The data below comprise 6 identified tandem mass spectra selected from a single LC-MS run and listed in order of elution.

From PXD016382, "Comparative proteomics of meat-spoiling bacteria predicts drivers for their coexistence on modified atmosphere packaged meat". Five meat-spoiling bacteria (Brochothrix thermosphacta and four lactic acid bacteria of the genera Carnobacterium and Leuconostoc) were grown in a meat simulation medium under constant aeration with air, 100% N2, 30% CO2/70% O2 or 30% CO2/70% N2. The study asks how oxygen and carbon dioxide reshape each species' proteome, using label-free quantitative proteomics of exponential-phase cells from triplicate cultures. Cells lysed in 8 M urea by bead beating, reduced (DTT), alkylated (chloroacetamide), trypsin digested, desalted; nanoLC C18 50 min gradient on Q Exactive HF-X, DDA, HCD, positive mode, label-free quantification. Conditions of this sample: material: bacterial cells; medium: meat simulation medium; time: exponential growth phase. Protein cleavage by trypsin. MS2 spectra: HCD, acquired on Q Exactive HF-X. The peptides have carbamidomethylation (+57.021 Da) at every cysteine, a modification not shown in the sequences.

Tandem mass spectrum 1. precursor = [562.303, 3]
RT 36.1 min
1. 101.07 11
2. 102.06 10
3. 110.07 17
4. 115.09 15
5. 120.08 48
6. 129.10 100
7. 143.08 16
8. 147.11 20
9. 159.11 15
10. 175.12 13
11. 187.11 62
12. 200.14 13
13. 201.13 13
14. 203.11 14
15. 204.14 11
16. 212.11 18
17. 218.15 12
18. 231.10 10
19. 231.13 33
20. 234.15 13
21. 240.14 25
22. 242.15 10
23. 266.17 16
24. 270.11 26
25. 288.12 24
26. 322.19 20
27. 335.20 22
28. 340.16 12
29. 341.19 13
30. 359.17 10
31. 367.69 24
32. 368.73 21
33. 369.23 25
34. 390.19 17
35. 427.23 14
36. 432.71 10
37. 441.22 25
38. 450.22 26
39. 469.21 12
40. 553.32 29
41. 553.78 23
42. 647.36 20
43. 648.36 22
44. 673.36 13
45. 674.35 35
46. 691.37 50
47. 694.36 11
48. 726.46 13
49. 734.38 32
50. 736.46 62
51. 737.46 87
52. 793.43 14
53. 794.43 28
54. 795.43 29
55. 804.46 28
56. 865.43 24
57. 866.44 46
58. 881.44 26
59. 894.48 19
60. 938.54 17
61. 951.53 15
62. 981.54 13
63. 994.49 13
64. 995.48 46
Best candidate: KHPNQEFIQIDTSK (99%)
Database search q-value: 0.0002
Source protein: ATP-dependent Clp protease ATP-binding subunit ClpX (clpX, A0A1D2K6L5)
Location: 228-241
Taxon: Brochothrix thermosphacta
Assigned peaks:
1. 101.07 11 = immonium Q
2. 102.06 10 = immonium E
3. 110.07 17 = immonium H
4. 115.09 15 = unknown
5. 120.08 48 = immonium F
6. 129.10 100 = y1-H2O
7. 143.08 16 = unknown
8. 147.11 20 = y1
9. 159.11 15 = unknown
10. 175.12 13 = unknown
11. 187.11 62 = unknown
12. 200.14 13 = unknown
13. 201.13 13 = unknown
14. 203.11 14 = unknown
15. 204.14 11 = unknown
16. 212.11 18 = unknown
17. 218.15 12 = unknown
18. 231.10 10 = unknown
19. 231.13 33 = unknown
20. 234.15 13 = y2
21. 240.14 25 = unknown
22. 242.15 10 = unknown
23. 266.17 16 = b2
24. 270.11 26 = unknown
25. 288.12 24 = unknown
26. 322.19 20 = unknown
27. 335.20 22 = y3
28. 340.16 12 = internal PNQ
29. 341.19 13 = unknown
30. 359.17 10 = unknown
31. 367.69 24 = b6++
32. 368.73 21 = unknown
33. 369.23 25 = unknown
34. 390.19 17 = unknown
35. 427.23 14 = unknown
36. 432.71 10 = b7-NH3++
37. 441.22 25 = b7++
38. 450.22 26 = y4
39. 469.21 12 = internal PNQE
40. 553.32 29 = unknown
41. 553.78 23 = unknown
42. 647.36 20 = unknown
43. 648.36 22 = unknown
44. 673.36 13 = y6-H2O
45. 674.35 35 = y6-NH3
46. 691.37 50 = y6
47. 694.36 11 = unknown
48. 726.46 13 = unknown
49. 734.38 32 = unknown
50. 736.46 62 = unknown
51. 737.46 87 = unknown
52. 793.43 14 = unknown
53. 794.43 28 = unknown
54. 795.43 29 = unknown
55. 804.46 28 = y7
56. 865.43 24 = unknown
57. 866.44 46 = unknown
58. 881.44 26 = b7
59. 894.48 19 = unknown
60. 938.54 17 = unknown
61. 951.53 15 = y8
62. 981.54 13 = unknown
63. 994.49 13 = unknown
64. 995.48 46 = unknown

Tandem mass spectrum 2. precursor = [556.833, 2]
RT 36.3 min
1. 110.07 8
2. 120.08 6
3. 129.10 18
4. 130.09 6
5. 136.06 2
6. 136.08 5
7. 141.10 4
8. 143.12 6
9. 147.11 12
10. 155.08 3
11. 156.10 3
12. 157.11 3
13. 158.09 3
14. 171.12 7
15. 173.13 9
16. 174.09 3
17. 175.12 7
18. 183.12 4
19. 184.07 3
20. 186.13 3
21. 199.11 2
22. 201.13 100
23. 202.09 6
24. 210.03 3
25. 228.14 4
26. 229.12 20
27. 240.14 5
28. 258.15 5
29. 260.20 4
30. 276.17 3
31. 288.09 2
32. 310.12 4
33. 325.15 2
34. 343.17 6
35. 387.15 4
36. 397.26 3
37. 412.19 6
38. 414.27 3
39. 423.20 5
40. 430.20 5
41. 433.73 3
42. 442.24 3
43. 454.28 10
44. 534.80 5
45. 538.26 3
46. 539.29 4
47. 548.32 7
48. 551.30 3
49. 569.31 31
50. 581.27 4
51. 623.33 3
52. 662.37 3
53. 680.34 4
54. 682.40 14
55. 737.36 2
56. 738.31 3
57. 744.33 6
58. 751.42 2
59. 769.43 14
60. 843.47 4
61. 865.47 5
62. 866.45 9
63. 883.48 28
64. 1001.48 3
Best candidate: RIPEELVTR (90%)
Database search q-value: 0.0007
Source protein: DNA primase (dnaG, A0A2X0PY11)
Location: 4-12
Taxon: Brochothrix thermosphacta
Assigned peaks:
1. 110.07 8 = unknown
2. 120.08 6 = unknown
3. 129.10 18 = unknown
4. 130.09 6 = unknown
5. 136.06 2 = unknown
6. 136.08 5 = unknown
7. 141.10 4 = unknown
8. 143.12 6 = unknown
9. 147.11 12 = unknown
10. 155.08 3 = unknown
11. 156.10 3 = unknown
12. 157.11 3 = unknown
13. 158.09 3 = y1-NH3
14. 171.12 7 = unknown
15. 173.13 9 = unknown
16. 174.09 3 = unknown
17. 175.12 7 = y1
18. 183.12 4 = unknown
19. 184.07 3 = unknown
20. 186.13 3 = unknown
21. 199.11 2 = unknown
22. 201.13 100 = unknown
23. 202.09 6 = unknown
24. 210.03 3 = unknown
25. 228.14 4 = unknown
26. 229.12 20 = unknown
27. 240.14 5 = b4-NH3++
28. 258.15 5 = unknown
29. 260.20 4 = unknown
30. 276.17 3 = y2
31. 288.09 2 = unknown
32. 310.12 4 = unknown
33. 325.15 2 = unknown
34. 343.17 6 = unknown
35. 387.15 4 = unknown
36. 397.26 3 = unknown
37. 412.19 6 = unknown
38. 414.27 3 = unknown
39. 423.20 5 = unknown
40. 430.20 5 = unknown
41. 433.73 3 = unknown
42. 442.24 3 = unknown
43. 454.28 10 = unknown
44. 534.80 5 = unknown
45. 538.26 3 = unknown
46. 539.29 4 = unknown
47. 548.32 7 = p-NH3++
48. 551.30 3 = unknown
49. 569.31 31 = unknown
50. 581.27 4 = unknown
51. 623.33 3 = unknown
52. 662.37 3 = unknown
53. 680.34 4 = unknown
54. 682.40 14 = unknown
55. 737.36 2 = unknown
56. 738.31 3 = unknown
57. 744.33 6 = unknown
58. 751.42 2 = unknown
59. 769.43 14 = unknown
60. 843.47 4 = y7
61. 865.47 5 = unknown
62. 866.45 9 = unknown
63. 883.48 28 = unknown
64. 1001.48 3 = unknown

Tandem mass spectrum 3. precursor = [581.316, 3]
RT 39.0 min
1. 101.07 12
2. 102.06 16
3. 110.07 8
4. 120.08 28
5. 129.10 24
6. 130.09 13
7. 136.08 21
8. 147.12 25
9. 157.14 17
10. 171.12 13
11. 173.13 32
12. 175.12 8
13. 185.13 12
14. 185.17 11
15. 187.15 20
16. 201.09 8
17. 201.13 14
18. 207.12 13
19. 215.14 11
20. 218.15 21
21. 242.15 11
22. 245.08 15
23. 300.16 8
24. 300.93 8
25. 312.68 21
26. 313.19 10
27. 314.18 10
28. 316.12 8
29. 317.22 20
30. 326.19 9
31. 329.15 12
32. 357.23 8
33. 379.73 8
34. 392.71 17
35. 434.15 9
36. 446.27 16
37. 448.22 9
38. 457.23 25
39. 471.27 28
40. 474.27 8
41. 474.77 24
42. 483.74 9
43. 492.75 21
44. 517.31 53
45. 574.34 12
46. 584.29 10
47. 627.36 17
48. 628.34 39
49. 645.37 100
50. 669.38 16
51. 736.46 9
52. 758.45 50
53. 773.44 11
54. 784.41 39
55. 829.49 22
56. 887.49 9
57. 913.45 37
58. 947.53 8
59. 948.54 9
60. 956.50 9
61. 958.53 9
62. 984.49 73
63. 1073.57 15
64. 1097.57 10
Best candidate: SLRNPTDEAIQAEVAK (99%)
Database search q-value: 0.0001
Source protein: Serine hydroxymethyltransferase (glyA, A0A1D2KDI9)
Location: 383-398
Taxon: Brochothrix thermosphacta
Assigned peaks:
1. 101.07 12 = immonium Q
2. 102.06 16 = immonium E
3. 110.07 8 = unknown
4. 120.08 28 = unknown
5. 129.10 24 = y1-H2O
6. 130.09 13 = y1-NH3
7. 136.08 21 = unknown
8. 147.12 25 = y1
9. 157.14 17 = internal AI-CO
10. 171.12 13 = internal VA
11. 173.13 32 = a2
12. 175.12 8 = unknown
13. 185.13 12 = internal AI
14. 185.17 11 = unknown
15. 187.15 20 = unknown
16. 201.09 8 = internal EA
17. 201.13 14 = b2
18. 207.12 13 = unknown
19. 215.14 11 = unknown
20. 218.15 21 = y2
21. 242.15 11 = internal IQ
22. 245.08 15 = internal DE
23. 300.16 8 = internal AEV
24. 300.93 8 = unknown
25. 312.68 21 = unknown
26. 313.19 10 = unknown
27. 314.18 10 = y6-H2O++
28. 316.12 8 = internal DEA
29. 317.22 20 = y3
30. 326.19 9 = b6-H2O++
31. 329.15 12 = internal QAE
32. 357.23 8 = b3
33. 379.73 8 = y7++
34. 392.71 17 = b7++
35. 434.15 9 = unknown
36. 446.27 16 = y4
37. 448.22 9 = b8-H2O++
38. 457.23 25 = b8++
39. 471.27 28 = b4
40. 474.27 8 = unknown
41. 474.77 24 = unknown
42. 483.74 9 = b9-H2O++
43. 492.75 21 = b9++
44. 517.31 53 = y5
45. 574.34 12 = unknown
46. 584.29 10 = unknown
47. 627.36 17 = y6-H2O
48. 628.34 39 = y6-NH3
49. 645.37 100 = y6
50. 669.38 16 = b6
51. 736.46 9 = unknown
52. 758.45 50 = y7
53. 773.44 11 = unknown
54. 784.41 39 = b7
55. 829.49 22 = y8
56. 887.49 9 = unknown
57. 913.45 37 = b8
58. 947.53 8 = unknown
59. 948.54 9 = unknown
60. 956.50 9 = a9
61. 958.53 9 = y9
62. 984.49 73 = b9
63. 1073.57 15 = y10
64. 1097.57 10 = b10

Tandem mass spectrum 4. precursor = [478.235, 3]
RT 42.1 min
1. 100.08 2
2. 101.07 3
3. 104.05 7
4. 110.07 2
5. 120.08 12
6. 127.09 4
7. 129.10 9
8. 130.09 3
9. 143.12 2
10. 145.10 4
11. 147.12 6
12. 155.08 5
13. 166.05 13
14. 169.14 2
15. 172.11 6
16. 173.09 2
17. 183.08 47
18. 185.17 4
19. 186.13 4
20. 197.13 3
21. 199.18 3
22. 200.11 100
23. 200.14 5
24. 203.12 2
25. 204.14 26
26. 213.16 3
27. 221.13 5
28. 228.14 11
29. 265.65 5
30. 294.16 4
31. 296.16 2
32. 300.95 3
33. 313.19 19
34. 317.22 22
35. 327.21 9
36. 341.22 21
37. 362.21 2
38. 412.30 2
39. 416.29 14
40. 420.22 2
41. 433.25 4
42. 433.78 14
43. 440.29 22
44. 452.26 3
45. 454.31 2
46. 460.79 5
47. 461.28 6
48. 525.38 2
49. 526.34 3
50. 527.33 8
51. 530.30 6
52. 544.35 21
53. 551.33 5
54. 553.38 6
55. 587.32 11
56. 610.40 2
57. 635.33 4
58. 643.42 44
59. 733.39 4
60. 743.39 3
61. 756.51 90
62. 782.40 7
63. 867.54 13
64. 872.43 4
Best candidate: MNAMLESFHQPK (90%)
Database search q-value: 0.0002
Assigned peaks:
1. 100.08 2 = unknown
2. 101.07 3 = unknown
3. 104.05 7 = immonium M
4. 110.07 2 = immonium H
5. 120.08 12 = immonium F
6. 127.09 4 = unknown
7. 129.10 9 = unknown
8. 130.09 3 = y1-NH3
9. 143.12 2 = unknown
10. 145.10 4 = unknown
11. 147.12 6 = y1
12. 155.08 5 = unknown
13. 166.05 13 = unknown
14. 169.14 2 = unknown
15. 172.11 6 = unknown
16. 173.09 2 = unknown
17. 183.08 47 = unknown
18. 185.17 4 = unknown
19. 186.13 4 = unknown
20. 197.13 3 = unknown
21. 199.18 3 = unknown
22. 200.11 100 = unknown
23. 200.14 5 = unknown
24. 203.12 2 = unknown
25. 204.14 26 = unknown
26. 213.16 3 = unknown
27. 221.13 5 = unknown
28. 228.14 11 = unknown
29. 265.65 5 = unknown
30. 294.16 4 = unknown
31. 296.16 2 = unknown
32. 300.95 3 = unknown
33. 313.19 19 = unknown
34. 317.22 22 = unknown
35. 327.21 9 = unknown
36. 341.22 21 = unknown
37. 362.21 2 = unknown
38. 412.30 2 = unknown
39. 416.29 14 = unknown
40. 420.22 2 = unknown
41. 433.25 4 = unknown
42. 433.78 14 = unknown
43. 440.29 22 = unknown
44. 452.26 3 = unknown
45. 454.31 2 = unknown
46. 460.79 5 = unknown
47. 461.28 6 = unknown
48. 525.38 2 = unknown
49. 526.34 3 = unknown
50. 527.33 8 = unknown
51. 530.30 6 = unknown
52. 544.35 21 = unknown
53. 551.33 5 = unknown
54. 553.38 6 = unknown
55. 587.32 11 = unknown
56. 610.40 2 = unknown
57. 635.33 4 = unknown
58. 643.42 44 = unknown
59. 733.39 4 = unknown
60. 743.39 3 = y6
61. 756.51 90 = unknown
62. 782.40 7 = unknown
63. 867.54 13 = unknown
64. 872.43 4 = y7

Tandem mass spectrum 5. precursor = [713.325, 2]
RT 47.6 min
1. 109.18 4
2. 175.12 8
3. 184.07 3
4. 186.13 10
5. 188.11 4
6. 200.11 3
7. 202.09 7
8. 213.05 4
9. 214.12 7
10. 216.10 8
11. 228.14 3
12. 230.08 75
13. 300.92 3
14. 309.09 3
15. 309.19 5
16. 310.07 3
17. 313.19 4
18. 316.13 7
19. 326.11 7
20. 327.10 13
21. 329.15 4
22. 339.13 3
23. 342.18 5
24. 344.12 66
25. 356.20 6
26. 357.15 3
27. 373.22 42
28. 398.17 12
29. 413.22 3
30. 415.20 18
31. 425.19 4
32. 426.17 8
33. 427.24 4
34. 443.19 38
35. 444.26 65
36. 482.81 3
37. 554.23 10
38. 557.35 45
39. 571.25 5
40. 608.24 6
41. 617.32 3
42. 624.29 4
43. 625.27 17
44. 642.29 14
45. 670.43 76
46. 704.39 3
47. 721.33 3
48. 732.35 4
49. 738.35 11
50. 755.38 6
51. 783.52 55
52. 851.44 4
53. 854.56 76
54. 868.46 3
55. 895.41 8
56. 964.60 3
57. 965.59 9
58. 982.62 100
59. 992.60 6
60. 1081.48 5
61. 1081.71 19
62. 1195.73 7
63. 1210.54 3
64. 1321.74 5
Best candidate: NTEWYDQWQR (90%)
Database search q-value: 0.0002
Source protein: 2-succinyl-5-enolpyruvyl-6-hydroxy-3-cyclohexene-1-carboxylate synthase (menD, A0A1D2LSD9)
Location: 356-365
Taxon: Brochothrix thermosphacta
Assigned peaks:
1. 109.18 4 = unknown
2. 175.12 8 = y1
3. 184.07 3 = unknown
4. 186.13 10 = unknown
5. 188.11 4 = a2
6. 200.11 3 = unknown
7. 202.09 7 = unknown
8. 213.05 4 = unknown
9. 214.12 7 = unknown
10. 216.10 8 = b2
11. 228.14 3 = unknown
12. 230.08 75 = unknown
13. 300.92 3 = unknown
14. 309.09 3 = unknown
15. 309.19 5 = unknown
16. 310.07 3 = unknown
17. 313.19 4 = unknown
18. 316.13 7 = unknown
19. 326.11 7 = unknown
20. 327.10 13 = unknown
21. 329.15 4 = unknown
22. 339.13 3 = unknown
23. 342.18 5 = unknown
24. 344.12 66 = unknown
25. 356.20 6 = unknown
26. 357.15 3 = unknown
27. 373.22 42 = unknown
28. 398.17 12 = unknown
29. 413.22 3 = unknown
30. 415.20 18 = unknown
31. 425.19 4 = unknown
32. 426.17 8 = unknown
33. 427.24 4 = unknown
34. 443.19 38 = unknown
35. 444.26 65 = unknown
36. 482.81 3 = unknown
37. 554.23 10 = unknown
38. 557.35 45 = unknown
39. 571.25 5 = unknown
40. 608.24 6 = unknown
41. 617.32 3 = y4
42. 624.29 4 = unknown
43. 625.27 17 = unknown
44. 642.29 14 = unknown
45. 670.43 76 = unknown
46. 704.39 3 = unknown
47. 721.33 3 = unknown
48. 732.35 4 = y5
49. 738.35 11 = unknown
50. 755.38 6 = unknown
51. 783.52 55 = unknown
52. 851.44 4 = unknown
53. 854.56 76 = unknown
54. 868.46 3 = unknown
55. 895.41 8 = y6
56. 964.60 3 = unknown
57. 965.59 9 = unknown
58. 982.62 100 = unknown
59. 992.60 6 = unknown
60. 1081.48 5 = y7
61. 1081.71 19 = unknown
62. 1195.73 7 = unknown
63. 1210.54 3 = y8
64. 1321.74 5 = unknown
Likely interfering peptide: NDNVQAIIIAPTR/2 at m/z 712.91, with b2 230.08, b3 344.12, y3 373.22, b4 443.19, y4 444.26, y5 557.35, b5 571.25, b6 642.29, y6 670.43, b7 755.38, y7 783.52, y8 854.56, b8 868.46, y9 982.62, y11 1195.73

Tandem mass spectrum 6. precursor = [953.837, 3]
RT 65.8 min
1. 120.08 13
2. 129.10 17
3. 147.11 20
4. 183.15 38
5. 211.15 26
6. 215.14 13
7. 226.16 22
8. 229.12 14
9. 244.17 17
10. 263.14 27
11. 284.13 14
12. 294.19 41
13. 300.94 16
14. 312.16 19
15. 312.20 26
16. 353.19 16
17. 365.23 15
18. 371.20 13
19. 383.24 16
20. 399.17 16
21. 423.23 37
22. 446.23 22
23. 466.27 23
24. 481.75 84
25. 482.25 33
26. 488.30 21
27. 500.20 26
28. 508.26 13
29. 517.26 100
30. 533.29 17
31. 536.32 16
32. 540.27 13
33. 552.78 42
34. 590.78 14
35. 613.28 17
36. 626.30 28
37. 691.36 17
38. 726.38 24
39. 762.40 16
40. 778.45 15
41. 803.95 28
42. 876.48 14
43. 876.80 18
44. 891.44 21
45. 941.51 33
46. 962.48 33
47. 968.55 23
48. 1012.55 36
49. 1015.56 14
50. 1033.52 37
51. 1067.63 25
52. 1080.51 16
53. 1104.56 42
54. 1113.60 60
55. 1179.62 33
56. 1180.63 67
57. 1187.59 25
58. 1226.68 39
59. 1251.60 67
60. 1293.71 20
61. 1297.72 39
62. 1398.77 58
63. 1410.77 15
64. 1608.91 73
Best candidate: APHNISAAEAAAM[Oxidation]PLTALTAYELLFEK (98%)
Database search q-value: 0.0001
Assigned peaks:
1. 120.08 13 = immonium F
2. 129.10 17 = y1-H2O
3. 147.11 20 = y1
4. 183.15 38 = internal PL-CO
5. 211.15 26 = internal PL
6. 215.14 13 = internal LT
7. 226.16 22 = unknown
8. 229.12 14 = unknown
9. 244.17 17 = unknown
10. 263.14 27 = unknown
11. 284.13 14 = unknown
12. 294.19 41 = internal PLT-H2O
13. 300.94 16 = unknown
14. 312.16 19 = unknown
15. 312.20 26 = internal PLT
16. 353.19 16 = unknown
17. 365.23 15 = unknown
18. 371.20 13 = unknown
19. 383.24 16 = internal PLTA
20. 399.17 16 = unknown
21. 423.23 37 = y3
22. 446.23 22 = b9++
23. 466.27 23 = unknown
24. 481.75 84 = b10++
25. 482.25 33 = unknown
26. 488.30 21 = unknown
27. 500.20 26 = unknown
28. 508.26 13 = b11-H2O++
29. 517.26 100 = b11++
30. 533.29 17 = b5
31. 536.32 16 = y4
32. 540.27 13 = unknown
33. 552.78 42 = b12++
34. 590.78 14 = unknown
35. 613.28 17 = unknown
36. 626.30 28 = b13++
37. 691.36 17 = b7
38. 726.38 24 = unknown
39. 762.40 16 = b8
40. 778.45 15 = y6
41. 803.95 28 = unknown
42. 876.48 14 = unknown
43. 876.80 18 = unknown
44. 891.44 21 = b9
45. 941.51 33 = y7
46. 962.48 33 = b10
47. 968.55 23 = unknown
48. 1012.55 36 = y8
49. 1015.56 14 = unknown
50. 1033.52 37 = b11
51. 1067.63 25 = unknown
52. 1080.51 16 = unknown
53. 1104.56 42 = b12
54. 1113.60 60 = y9
55. 1179.62 33 = unknown
56. 1180.63 67 = unknown
57. 1187.59 25 = b13-CH4SO
58. 1226.68 39 = y10
59. 1251.60 67 = b13
60. 1293.71 20 = unknown
61. 1297.72 39 = y11
62. 1398.77 58 = y12
63. 1410.77 15 = unknown
64. 1608.91 73 = y14